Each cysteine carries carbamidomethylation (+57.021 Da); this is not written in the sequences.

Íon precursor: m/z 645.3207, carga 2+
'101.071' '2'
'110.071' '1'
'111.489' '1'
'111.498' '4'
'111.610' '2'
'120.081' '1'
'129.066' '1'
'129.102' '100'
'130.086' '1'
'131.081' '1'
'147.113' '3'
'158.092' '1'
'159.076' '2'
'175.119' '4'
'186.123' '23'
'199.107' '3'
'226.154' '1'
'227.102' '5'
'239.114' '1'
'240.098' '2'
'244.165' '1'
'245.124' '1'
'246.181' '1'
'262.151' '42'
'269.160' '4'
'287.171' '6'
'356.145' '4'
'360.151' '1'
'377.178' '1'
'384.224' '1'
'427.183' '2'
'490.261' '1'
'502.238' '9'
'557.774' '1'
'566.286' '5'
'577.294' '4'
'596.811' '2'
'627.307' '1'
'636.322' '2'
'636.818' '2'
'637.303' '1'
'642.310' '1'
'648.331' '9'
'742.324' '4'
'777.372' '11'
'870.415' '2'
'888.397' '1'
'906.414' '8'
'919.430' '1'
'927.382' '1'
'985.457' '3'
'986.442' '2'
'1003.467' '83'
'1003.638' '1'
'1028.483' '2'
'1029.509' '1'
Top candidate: TGKPEEASLDSR
Assignment confidence: very high, 99%
Modifications: none; Elemental formula: C52H88N16O22; Calculated monoisotopic mass: 1288.6259 Da; Error: +0.7 ppm; Explained intensity: 64%; Bond coverage: 10 of 11; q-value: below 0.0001; Measured neutral mass: 1288.627 Da
Labelled peaks: y1 175.119, y2 262.151, y3 377.178, y4 490.261, y5 577.294, y6 648.331, y7 777.372, y8 906.414, y9 1003.467, y9²⁺ 502.238, y10²⁺ 566.286, b2 159.076, b3 287.171, b4 384.224, b6 642.310, b10 1028.483, y1-NH3 158.092, y2-NH3 245.124, y3-NH3 360.151, y8-H2O 888.397, y9-H2O 985.457, y9-NH3 986.442, y10-NH3²⁺ 557.774, b3-H2O 269.160, a2 131.081, int. GK 186.123, int. PE-CO 199.107, int. KP 226.154, int. PE 227.102, int. PEE 356.145, int. PEEA 427.183

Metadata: Species: Homo sapiens. Experimental condition: strain: VCaP; material: prostate cancer cell line. Digest: trypsin. Data were collected with HCD fragmentation on Q Exactive Plus.